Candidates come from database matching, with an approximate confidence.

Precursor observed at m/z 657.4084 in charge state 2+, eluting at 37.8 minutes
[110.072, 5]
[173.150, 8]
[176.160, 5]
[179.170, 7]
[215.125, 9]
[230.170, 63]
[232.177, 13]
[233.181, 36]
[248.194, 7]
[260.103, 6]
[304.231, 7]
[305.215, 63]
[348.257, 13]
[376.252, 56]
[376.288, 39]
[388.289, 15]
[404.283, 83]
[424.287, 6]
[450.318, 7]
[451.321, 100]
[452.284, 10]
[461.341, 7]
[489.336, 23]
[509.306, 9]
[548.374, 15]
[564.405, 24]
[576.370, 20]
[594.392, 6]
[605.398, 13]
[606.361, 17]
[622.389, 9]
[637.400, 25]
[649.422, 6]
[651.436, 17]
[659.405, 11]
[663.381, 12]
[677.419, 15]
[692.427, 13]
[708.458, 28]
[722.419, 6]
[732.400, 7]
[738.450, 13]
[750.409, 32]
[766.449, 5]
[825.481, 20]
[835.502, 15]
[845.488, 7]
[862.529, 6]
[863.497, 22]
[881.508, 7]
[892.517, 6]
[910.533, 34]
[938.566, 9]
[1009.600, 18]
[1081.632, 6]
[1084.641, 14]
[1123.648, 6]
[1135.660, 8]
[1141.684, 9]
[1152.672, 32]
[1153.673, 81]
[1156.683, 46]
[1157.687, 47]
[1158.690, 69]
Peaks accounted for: 451.321: y1 | 548.374: y2 | 605.398: y3 | 692.427: y4 | 862.529: y6 | 452.284: b1 | 509.306: b2 | 622.389: b3 | 766.449: b5 | 863.497: b6 | 845.488: b6-H2O | 424.287: a1 | 594.392: a3 | 738.450: a5 | 835.502: a6 | 305.215: tag ion
Best hit: [TMTpro]-FGLSGPK[TMTpro] (very likely)
Mods: a TMTpro tag on the N-terminus and a TMTpro tag on K7
Calculated mass: 1312.8000 Da
Matched intensity: 23%
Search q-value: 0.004
Protein match: Periaxin (PRX, Q9BXM0)
Location: 936-942
Protein's organism: Homo sapiens
Neutral mass: 1312.802 Da
Order not shown by the fragments: none

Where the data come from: Organism(s): Homo sapiens. Recorded for this sample: material: cells; health: childhood B cell precursor acute lymphoblastic leukemia; extract: soluble protein after heat treatment; fraction: 56. The proteins had been digested by trypsin. The instrument was Q Exactive HF, and the fragmentation method was HCD.